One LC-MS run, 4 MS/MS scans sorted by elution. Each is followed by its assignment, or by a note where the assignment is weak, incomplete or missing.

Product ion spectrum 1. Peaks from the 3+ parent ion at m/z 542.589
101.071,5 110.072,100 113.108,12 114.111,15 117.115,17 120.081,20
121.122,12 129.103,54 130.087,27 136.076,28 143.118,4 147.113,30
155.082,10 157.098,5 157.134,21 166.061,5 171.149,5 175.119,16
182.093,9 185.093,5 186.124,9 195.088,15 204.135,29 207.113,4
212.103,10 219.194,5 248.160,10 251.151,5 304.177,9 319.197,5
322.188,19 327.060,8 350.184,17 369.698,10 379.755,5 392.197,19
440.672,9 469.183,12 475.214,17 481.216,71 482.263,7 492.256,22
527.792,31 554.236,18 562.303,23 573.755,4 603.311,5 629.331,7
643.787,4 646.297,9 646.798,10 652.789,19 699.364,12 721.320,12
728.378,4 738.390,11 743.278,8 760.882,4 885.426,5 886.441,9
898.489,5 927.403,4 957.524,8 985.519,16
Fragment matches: Imm-H = 110.07; y1-H2O = 129.10; y1-NH3 = 130.09; y1 = 147.11; a2 = 157.13; y2-H2O = 186.12; y2 = 204.14; b3-H2O = 304.18; b3 = 322.19; y7 2+ = 350.18; y4 = 392.20; y14 3+ = 481.22; y6 = 562.30; y11 2+ = 573.76; y13-H2O 2+ = 643.79; b13 2+ = 646.30; b13 2+ isotope = 646.80; y13 2+ = 652.79; y7 = 699.36; y14 2+ = 721.32; y9 = 885.43; b9 = 927.40
Suggested sequence: ALHGTC[+57.0215]TGEHGIGMGK (99%)
Modified residues: carbamidomethylation on C6
Organism: Homo sapiens

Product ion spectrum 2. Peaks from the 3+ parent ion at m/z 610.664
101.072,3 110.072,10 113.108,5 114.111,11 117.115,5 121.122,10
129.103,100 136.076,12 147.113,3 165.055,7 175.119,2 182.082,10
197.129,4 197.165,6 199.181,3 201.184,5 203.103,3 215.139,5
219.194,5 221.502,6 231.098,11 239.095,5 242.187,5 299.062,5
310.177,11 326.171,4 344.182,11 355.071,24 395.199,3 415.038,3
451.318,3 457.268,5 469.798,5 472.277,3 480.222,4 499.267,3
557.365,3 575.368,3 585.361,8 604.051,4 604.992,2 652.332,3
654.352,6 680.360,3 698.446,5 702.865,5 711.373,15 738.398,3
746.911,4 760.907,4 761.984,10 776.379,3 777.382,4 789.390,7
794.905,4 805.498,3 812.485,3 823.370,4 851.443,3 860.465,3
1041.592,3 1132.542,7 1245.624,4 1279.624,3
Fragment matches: Imm-Q = 101.07; Imm-H = 110.07; Imm-Y = 136.08; y1 = 182.08; b2 = 242.19; y2 = 310.18; internal LTE-H2O = 326.17; internal LTE = 344.18; y6 2+ = 395.20; b8 2+ = 457.27; b4 = 472.28; internal HENV = 480.22; a5 = 557.37; b5 = 585.36; parent-NH3 3+ = 604.99; y5 = 652.33; b11 2+ = 654.35; b6 = 698.45; b12-NH3 2+ = 702.87; b12 2+ = 711.37; b13 2+ = 760.91; y6 = 789.39; y13 2+ = 794.91; b7 = 812.49; y14 2+ = 851.44; b9 = 1041.59; y9 = 1132.54; y10 = 1245.62
Suggested sequence: KLTEIINTQHENVKY (99%)
Modified residues: none
Organism: Homo sapiens

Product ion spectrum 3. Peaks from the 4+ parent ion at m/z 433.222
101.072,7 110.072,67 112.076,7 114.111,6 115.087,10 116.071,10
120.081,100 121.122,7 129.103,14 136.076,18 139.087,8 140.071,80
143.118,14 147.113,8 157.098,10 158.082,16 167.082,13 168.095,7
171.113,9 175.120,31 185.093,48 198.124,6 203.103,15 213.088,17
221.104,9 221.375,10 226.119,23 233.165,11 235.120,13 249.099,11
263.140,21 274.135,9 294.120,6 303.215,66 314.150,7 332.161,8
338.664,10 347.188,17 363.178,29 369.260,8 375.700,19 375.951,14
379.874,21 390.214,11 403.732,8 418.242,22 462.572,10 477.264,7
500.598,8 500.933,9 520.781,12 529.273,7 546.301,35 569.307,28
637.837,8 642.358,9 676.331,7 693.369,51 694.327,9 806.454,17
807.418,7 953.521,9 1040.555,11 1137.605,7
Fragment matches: Imm-Q = 101.07; Imm-H = 110.07; Imm-F = 120.08; internal PS-CO = 157.10; internal PS-H2O = 167.08; y1 = 175.12; internal PS = 185.09; internal PQ-CO = 198.12; a2 = 203.10; b2-H2O = 213.09; internal PQ = 226.12; internal HP = 235.12; y2 = 303.22; internal PSF-H2O = 314.15; internal PSF = 332.16; y5 2+ = 347.19; internal PQH = 363.18; y12 4+ = 375.70; y12 4+ isotope = 375.95; y9 3+ = 379.87; y6 2+ = 403.73; y3 = 418.24; y7 2+ = 477.26; y12 3+ = 500.60; y12 3+ isotope = 500.93; y8 2+ = 520.78; y4-NH3 = 529.27; y4 = 546.30; y9 2+ = 569.31; y10 2+ = 637.84; y5 = 693.37; internal PQHPSF = 694.33; y6 = 806.45; y7 = 953.52; y8 = 1040.56; y9 = 1137.61
Suggested sequence: Q[+0.9840]TPQHPSFLFQDKR (80%) / QTPQ[+0.9840]HPSFLFQDKR (15%)
The site of the modification is ambiguous.
Organism: Homo sapiens

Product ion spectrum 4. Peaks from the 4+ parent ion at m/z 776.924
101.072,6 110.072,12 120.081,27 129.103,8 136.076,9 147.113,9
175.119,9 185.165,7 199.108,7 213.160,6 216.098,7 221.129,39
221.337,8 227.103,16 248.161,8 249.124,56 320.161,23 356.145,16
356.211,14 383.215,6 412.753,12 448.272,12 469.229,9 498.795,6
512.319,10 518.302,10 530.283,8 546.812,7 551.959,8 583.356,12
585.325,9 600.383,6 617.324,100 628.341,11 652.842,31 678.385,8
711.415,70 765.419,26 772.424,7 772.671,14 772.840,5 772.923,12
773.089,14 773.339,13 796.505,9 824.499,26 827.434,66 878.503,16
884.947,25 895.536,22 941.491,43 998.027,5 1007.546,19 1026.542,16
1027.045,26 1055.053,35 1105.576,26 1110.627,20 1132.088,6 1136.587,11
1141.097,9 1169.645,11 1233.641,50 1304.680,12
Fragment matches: Imm-Q = 101.07; Imm-H = 110.07; y1-H2O = 129.10; Imm-Y = 136.08; y1 = 147.11; internal PE-CO = 199.11; internal TGG = 216.10; internal PE = 227.10; internal PEE = 356.15; b6 2+ = 356.21; b7 2+ = 412.75; b8 2+ = 448.27; b9 2+ = 498.80; b4 = 512.32; b10-H2O 2+ = 518.30; b11-H2O 2+ = 546.81; y14 3+ = 551.96; b5 = 583.36; b6 = 711.42; parent-H2O 4+ = 772.42; parent-NH3 4+ = 772.67; parent-NH3 4+ isotope = 772.92; a7 = 796.51; b7 = 824.50; y14 2+ = 827.43; b8-NH3 = 878.50; y15 2+ = 884.95; b8 = 895.54; y16 2+ = 941.49; y17 2+ = 998.03; y18 2+ = 1026.54; y18 2+ isotope = 1027.05; y19 2+ = 1055.05; y20 2+ = 1105.58; b11 = 1110.63; y21-H2O 2+ = 1132.09; y21 2+ = 1141.10; b24-NH3 2+ = 1304.68
Suggested sequence: RLLEAQIATGGIIDPEESHRLPVEVAYK (90%)
Modified residues: none
Organism: Homo sapiens

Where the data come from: The sample comes from Homo sapiens. Experimental condition: material: kidney tissue; method: LC-MS/MS, Q Exactive HF. Fragmented using HCD.